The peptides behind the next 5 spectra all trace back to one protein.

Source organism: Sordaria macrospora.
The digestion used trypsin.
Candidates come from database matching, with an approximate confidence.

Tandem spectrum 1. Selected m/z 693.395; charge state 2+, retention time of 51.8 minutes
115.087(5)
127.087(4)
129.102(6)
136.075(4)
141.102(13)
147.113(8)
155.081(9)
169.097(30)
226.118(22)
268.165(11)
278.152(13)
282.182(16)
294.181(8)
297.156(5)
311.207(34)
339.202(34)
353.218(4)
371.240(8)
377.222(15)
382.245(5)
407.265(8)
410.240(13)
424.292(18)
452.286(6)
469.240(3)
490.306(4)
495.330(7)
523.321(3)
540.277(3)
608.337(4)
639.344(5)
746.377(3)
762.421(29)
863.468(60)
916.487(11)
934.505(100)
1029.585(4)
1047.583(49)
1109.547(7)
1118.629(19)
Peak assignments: 127.087 internal GP-CO, 129.102 y1-H2O, 141.102 internal PA-CO, 147.113 y1, 155.081 internal GP, 169.097 internal PA, 226.118 internal GPA, 268.165 b3, 278.152 y2, 282.182 internal PAL, 311.207 a4, 339.202 b4, 353.218 internal PALA, 377.222 y3, 424.292 a5, 452.286 b5, 490.306 y4, 495.330 a6, 523.321 b6, 608.337 y12^2, 762.421 y7, 863.468 y8, 916.487 y9-H2O, 934.505 y9, 1029.585 y10-H2O, 1047.583 y10, 1118.629 y11
Candidates, best first: {"IGPALATGNTIVMK": "very high"}

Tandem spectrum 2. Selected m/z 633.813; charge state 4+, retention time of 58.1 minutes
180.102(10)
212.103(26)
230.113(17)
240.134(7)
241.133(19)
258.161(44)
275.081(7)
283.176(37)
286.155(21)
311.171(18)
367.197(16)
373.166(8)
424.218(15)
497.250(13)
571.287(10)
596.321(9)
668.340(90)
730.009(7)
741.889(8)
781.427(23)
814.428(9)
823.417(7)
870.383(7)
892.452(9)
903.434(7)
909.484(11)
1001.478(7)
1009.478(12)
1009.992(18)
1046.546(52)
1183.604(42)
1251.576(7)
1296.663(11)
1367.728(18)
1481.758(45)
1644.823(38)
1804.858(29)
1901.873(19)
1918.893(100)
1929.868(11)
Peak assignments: 212.103 b3-H2O, 230.113 b3, 258.161 internal VW-CO, 275.081 internal NC[Carbamidomethyl], 286.155 internal VW, 311.171 b4-H2O, 367.197 y3, 424.218 y4, 497.250 b5-H2O, 571.287 y5, 596.321 b6-H2O, 668.340 y6, 781.427 y7, 870.383 b8-H2O, 892.452 y8-NH3, 909.484 y8, 1009.478 y17^2, 1046.546 y9, 1183.604 y10, 1296.663 y11, 1367.728 y12, 1481.758 y13, 1644.823 y14, 1804.858 y15, 1901.873 y16-NH3, 1918.893 y16
Candidates, best first: {"AGTVWVNC[Carbamidomethyl]YNALHHQLPFGGYK": "very high"}

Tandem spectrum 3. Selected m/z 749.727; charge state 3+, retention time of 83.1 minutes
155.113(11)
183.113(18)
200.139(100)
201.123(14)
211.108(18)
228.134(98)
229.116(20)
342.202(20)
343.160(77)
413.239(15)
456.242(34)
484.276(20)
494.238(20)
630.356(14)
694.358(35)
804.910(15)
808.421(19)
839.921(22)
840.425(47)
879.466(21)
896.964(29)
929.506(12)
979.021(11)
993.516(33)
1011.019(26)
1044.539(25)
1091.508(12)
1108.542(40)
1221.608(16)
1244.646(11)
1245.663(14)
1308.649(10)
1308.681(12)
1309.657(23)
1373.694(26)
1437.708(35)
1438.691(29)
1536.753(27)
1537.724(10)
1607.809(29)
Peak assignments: 183.113 internal SL-H2O, 200.139 a2, 201.123 internal SL, 211.108 b2-NH3, 228.134 b2, 229.116 internal LD, 342.202 internal LDL, 343.160 b3, 413.239 internal DLLA, 456.242 b4, 494.238 y4, 630.356 y6-CH4SO, 694.358 y6, 839.921 y16^2, 879.466 y8, 993.516 y9, 1044.539 y10-CH4SO, 1091.508 y10-NH3, 1108.542 y10, 1221.608 y11, 1308.649 y12, 1373.694 y13-CH4SO, 1437.708 y13, 1536.753 y14, 1607.809 y15
Candidates, best first: {"NLDLLAAVESLDNGKSITM[Oxidation]AR": "very high"}

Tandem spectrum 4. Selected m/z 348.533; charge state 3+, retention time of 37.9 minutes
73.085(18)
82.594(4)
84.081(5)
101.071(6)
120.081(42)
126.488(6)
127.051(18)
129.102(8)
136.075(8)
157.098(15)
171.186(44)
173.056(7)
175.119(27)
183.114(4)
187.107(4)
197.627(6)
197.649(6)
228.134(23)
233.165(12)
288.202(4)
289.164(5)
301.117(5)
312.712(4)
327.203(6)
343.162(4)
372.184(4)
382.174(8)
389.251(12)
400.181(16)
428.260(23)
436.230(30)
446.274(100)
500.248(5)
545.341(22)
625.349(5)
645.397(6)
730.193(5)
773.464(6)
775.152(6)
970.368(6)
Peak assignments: 129.102 internal VG-CO, 157.098 internal VG, 173.056 b2, 175.119 y1, 228.134 internal VGA, 288.202 y2, 327.203 internal VGAV, 343.162 internal DVGA, 372.184 a5, 382.174 b5-H2O, 389.251 y3, 400.181 b5, 428.260 y4-H2O, 446.274 y4, 545.341 y5
Candidates, best first: {"GDVGAVVGTIR": "very high"}

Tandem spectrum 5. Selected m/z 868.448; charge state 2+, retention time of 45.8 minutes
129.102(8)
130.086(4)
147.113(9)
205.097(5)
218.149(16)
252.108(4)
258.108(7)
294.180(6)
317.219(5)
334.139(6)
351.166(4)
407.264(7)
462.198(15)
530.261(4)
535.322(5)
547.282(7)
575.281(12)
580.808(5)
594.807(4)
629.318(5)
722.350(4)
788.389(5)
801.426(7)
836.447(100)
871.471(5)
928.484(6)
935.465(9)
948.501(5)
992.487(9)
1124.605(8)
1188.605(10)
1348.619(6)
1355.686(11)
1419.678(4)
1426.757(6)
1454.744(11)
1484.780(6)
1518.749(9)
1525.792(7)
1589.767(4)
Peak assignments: 129.102 y1-H2O, 130.086 y1-NH3, 147.113 y1, 218.149 y2, 317.219 y3, 594.807 b10^2, 788.389 b6, 801.426 y8, 836.447 precursor-CH4SO^2, 871.471 b7-CH4SO, 928.484 b8-CH4SO, 935.465 b7, 948.501 y9, 992.487 b8, 1124.605 b10-CH4SO, 1188.605 b10, 1348.619 b11, 1419.678 b12, 1454.744 b13-CH4SO, 1518.749 b13, 1589.767 b14
Candidates, best first: {"IM[Oxidation]REEIFGPVC[Carbamidomethyl]AVAK": "very high"}

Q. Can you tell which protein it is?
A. Aldehyde dehydrogenase (SMACR_08869, A0A8S8ZEQ2).

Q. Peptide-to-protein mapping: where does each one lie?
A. NLDLLAAVESLDNGKSITMAR (97-117), GDVGAVVGTIR (118-128), IGPALATGNTIVMK (177-190), IMREEIFGPVCAVAK (393-407), AGTVWVNCYNALHHQLPFGGYK (446-467).

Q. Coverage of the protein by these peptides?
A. The sequence coverage is 83 of 494 residues, equal to 17%.